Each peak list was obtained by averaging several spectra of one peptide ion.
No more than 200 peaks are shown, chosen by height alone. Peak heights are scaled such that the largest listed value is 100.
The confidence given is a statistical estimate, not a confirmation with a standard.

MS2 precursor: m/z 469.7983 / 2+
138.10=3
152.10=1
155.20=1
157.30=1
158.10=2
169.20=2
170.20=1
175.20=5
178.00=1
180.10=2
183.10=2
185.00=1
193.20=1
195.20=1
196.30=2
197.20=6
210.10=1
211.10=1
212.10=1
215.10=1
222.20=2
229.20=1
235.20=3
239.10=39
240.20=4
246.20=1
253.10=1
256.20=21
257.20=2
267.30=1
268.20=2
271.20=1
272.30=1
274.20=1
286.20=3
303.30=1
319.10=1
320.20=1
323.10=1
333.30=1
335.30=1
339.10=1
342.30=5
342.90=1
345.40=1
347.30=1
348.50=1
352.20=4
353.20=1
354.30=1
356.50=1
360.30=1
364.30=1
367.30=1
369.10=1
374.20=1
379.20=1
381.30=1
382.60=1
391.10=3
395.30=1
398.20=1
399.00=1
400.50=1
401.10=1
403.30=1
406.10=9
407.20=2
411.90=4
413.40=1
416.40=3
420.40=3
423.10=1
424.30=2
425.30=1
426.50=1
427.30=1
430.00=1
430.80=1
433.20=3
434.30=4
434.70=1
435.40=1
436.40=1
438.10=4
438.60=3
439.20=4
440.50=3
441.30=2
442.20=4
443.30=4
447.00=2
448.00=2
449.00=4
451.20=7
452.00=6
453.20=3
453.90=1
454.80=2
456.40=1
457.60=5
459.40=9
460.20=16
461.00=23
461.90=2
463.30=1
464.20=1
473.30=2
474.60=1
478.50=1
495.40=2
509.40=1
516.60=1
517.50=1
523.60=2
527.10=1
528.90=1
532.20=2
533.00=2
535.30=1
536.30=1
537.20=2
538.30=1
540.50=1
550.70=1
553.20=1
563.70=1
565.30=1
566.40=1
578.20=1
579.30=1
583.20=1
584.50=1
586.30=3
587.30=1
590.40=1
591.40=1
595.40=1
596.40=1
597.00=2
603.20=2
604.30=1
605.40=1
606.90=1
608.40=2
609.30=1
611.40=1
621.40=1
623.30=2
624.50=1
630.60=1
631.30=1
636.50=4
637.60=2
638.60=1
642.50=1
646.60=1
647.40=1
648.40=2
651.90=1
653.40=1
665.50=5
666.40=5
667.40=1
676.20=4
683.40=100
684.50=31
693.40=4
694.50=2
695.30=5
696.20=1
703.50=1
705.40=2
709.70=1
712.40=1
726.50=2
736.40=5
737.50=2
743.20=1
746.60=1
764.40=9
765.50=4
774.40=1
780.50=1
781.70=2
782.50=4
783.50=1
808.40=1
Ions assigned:
y1	175.20
y4	416.40
y6	586.30
y7	683.40
b2	256.20
b6	636.50
b7	693.40
b8	764.40
y3-NH3	286.20
y7-NH3	666.40
b2-NH3	239.10
p-H2O++	461.00
y6 13C	587.30
b6 13C	637.60
y7-NH3 13C	667.40
y7 13C	684.50
b7 13C	694.50
b8 13C	765.50
Assignment: VRPIGLGAR (high, 99%)
Calculated mass: 937.5821 Da
Protein: Probable aminomethyltransferase, mitochondrial (gcv1, O14110)
Order taken from the database: V1-R2, I4-G5

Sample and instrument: The specimen is from Schizosaccharomyces pombe. Fragmentation = CID. The fragment scans are low resolution (about ±0.5 m/z).